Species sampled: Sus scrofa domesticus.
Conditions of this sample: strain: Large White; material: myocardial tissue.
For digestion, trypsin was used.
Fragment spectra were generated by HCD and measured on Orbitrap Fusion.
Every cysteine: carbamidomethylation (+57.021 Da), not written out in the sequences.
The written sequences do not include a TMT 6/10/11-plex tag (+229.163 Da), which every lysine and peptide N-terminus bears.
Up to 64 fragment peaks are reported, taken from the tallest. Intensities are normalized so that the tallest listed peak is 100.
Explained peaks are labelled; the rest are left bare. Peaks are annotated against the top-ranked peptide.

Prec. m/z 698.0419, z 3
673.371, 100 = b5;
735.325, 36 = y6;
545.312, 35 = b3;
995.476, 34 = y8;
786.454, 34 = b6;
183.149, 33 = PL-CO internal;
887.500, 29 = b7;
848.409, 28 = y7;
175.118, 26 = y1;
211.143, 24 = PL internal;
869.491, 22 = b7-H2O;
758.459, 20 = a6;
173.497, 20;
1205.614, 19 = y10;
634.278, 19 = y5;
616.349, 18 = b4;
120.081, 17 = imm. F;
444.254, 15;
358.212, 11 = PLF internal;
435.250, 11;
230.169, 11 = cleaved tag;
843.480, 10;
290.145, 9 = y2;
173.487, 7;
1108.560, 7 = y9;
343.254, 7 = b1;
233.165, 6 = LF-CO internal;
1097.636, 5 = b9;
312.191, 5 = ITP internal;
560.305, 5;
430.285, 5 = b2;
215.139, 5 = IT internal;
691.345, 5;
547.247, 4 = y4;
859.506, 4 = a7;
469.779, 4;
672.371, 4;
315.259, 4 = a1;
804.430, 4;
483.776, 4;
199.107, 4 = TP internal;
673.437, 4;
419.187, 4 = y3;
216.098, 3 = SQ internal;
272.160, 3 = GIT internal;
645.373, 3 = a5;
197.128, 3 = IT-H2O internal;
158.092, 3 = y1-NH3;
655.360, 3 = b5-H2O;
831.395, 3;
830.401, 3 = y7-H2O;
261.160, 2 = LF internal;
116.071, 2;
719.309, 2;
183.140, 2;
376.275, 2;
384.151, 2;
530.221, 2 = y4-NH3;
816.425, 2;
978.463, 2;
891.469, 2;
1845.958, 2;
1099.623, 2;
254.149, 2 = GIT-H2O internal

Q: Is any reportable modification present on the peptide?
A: The answer is no.

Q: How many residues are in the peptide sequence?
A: The peptide has 17 residues.

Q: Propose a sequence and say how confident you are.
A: LSDAGITPLFLTSQEDR
How sure: 99%

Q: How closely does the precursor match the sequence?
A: Theory gives m/z 698.0423; the error is then -0.6 ppm.